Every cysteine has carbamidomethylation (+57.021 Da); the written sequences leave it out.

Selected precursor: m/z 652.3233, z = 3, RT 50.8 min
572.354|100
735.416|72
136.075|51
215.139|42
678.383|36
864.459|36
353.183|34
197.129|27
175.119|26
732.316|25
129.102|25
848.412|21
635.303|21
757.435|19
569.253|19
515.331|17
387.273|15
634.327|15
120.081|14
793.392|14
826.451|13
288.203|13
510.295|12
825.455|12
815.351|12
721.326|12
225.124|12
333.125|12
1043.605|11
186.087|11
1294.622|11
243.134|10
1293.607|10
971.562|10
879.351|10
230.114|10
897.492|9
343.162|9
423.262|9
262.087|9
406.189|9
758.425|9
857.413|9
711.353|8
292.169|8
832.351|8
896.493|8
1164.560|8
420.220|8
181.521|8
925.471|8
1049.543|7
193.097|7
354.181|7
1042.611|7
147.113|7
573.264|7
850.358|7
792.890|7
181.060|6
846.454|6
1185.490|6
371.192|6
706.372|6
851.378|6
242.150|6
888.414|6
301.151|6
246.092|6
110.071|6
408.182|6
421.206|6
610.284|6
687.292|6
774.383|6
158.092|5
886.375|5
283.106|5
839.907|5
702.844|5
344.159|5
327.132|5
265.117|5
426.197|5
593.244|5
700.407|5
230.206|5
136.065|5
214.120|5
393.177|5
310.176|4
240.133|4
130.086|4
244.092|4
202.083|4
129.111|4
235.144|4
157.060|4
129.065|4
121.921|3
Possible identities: {"ELQYKEDGQEYGQVLR": "confident"}
Modified residues: none
Calculated monoisotopic mass: 1953.9432 Da
Intensity explained: 45%
Bonds covered: 13 of 15
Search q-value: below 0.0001
Precursor neutral mass: 1953.948 Da
Order not fixed by the main ion series: E1-L2, G8-Q9
Matched peaks: 136.08 = Y immonium, 158.09 = y1-NH3, 175.12 = y1, 186.09 = int(GQ), 215.14 = a2, 225.12 = b2-H2O, 242.15 = int(LQ), 243.13 = b2, 288.20 = y2, 353.18 = b3-H2O, 371.19 = b3, 387.27 = y3, 421.21 = int(YKE), 515.33 = y4, 572.35 = y5, 702.84 = y12-NH3^2, 711.35 = y12^2, 735.42 = y6, 792.89 = y13^2, 846.45 = y7-H2O, 848.41 = y14-NH3^2, 864.46 = y7, 888.41 = b7-H2O, 1049.54 = y9, 1164.56 = y10, 1293.61 = y11

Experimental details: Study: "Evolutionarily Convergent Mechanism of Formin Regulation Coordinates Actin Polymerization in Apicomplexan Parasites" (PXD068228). The sample was sourced from Toxoplasma gondii ME49. Experimental condition: strain: ME49; extract: in-gel tryptic digest. Digest: trypsin. Acquisition was done on Orbitrap Eclipse.